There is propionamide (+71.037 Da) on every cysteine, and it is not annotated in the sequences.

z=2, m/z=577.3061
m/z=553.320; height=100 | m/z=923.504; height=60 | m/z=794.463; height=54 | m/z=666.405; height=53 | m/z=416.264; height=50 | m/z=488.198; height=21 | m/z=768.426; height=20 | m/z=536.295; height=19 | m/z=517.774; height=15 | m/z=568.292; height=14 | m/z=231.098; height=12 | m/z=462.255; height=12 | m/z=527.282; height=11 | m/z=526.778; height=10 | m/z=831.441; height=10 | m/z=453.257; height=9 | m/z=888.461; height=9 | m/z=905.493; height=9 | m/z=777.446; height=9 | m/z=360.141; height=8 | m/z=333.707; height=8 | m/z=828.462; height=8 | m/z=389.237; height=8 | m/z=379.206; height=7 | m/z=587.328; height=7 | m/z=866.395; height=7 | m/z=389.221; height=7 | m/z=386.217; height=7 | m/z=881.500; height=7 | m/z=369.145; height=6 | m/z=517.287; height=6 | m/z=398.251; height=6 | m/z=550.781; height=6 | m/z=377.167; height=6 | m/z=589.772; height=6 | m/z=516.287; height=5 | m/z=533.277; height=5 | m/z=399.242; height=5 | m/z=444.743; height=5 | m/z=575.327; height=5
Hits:
* TEEQIHQIR, confident
Mods: none
Molecular formula: C48H80N16O17
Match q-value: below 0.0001
From protein: Ankyrin-2 (ANK2, Q01484)
Protein positions: 3594-3602
Order taken from the database: I8-R9
Identified fragments:
231.10: b(2)
333.71: y(5)++
360.14: b(3)
379.21: internal QIH
389.22: y(6)-NH3++
398.25: y(3)-H2O
416.26: y(3)
453.26: y(7)-H2O++
462.26: y(7)++
488.20: b(4)
517.77: y(8)-H2O++
526.78: y(8)++
527.28: y(8)++ M+1
536.30: y(4)-NH3
553.32: y(4)
568.29: p-H2O++
666.41: y(5)
777.45: y(6)-NH3
794.46: y(6)
866.40: b(7)
905.49: y(7)-H2O
923.50: y(7)

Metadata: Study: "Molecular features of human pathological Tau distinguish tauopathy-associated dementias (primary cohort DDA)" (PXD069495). Sampled organism(s): Homo sapiens. Recorded for this sample: material: cerebral cortex; clinical group: Alzheimer disease; extract: sarkosyl-insoluble fraction. The protease used was trypsin. Mass spectrometer used: timsTOF Pro.